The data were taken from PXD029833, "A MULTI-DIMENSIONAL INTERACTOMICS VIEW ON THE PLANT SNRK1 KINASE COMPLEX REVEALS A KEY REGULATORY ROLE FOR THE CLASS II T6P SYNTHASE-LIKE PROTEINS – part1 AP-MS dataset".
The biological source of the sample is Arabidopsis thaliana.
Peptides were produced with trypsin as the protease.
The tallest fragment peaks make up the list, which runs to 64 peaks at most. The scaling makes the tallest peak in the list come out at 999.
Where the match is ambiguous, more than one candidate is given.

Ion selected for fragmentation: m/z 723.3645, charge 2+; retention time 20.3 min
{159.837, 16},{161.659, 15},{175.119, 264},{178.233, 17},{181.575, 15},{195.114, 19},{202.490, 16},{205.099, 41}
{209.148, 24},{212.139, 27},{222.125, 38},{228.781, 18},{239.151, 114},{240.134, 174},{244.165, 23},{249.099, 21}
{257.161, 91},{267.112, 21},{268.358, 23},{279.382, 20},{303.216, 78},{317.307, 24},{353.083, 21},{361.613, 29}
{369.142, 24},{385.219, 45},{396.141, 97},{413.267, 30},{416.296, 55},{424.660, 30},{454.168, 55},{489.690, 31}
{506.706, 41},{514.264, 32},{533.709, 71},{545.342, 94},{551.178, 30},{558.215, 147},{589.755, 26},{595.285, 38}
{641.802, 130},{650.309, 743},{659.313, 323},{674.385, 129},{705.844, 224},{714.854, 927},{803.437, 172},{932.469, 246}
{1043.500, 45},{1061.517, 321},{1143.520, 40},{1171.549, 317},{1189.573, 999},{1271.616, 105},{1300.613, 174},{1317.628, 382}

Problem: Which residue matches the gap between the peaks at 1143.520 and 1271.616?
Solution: The distance between the peaks is 128.096, which fits the residue mass of lysine (K), 128.095.

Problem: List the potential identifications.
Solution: KQQEEEEELKR
Est. probability: 0.99

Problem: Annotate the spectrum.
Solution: 175.119 = y(1), 239.151 = b(2)-H2O, 240.134 = b(2)-NH3, 257.161 = b(2), 303.216 = y(2), 385.219 = b(3), 416.296 = y(3), 514.264 = b(4), 545.342 = y(4), 595.285 = y(9)(2+), 650.309 = y(10)-H2O(2+), 659.313 = y(10)(2+), 674.385 = y(5), 714.854 = p-NH3(2+), 803.437 = y(6), 932.469 = y(7), 1043.500 = y(8)-H2O, 1061.517 = y(8), 1143.520 = b(9), 1171.549 = y(9)-H2O, 1189.573 = y(9), 1271.616 = b(10), 1300.613 = y(10)-NH3, 1317.628 = y(10)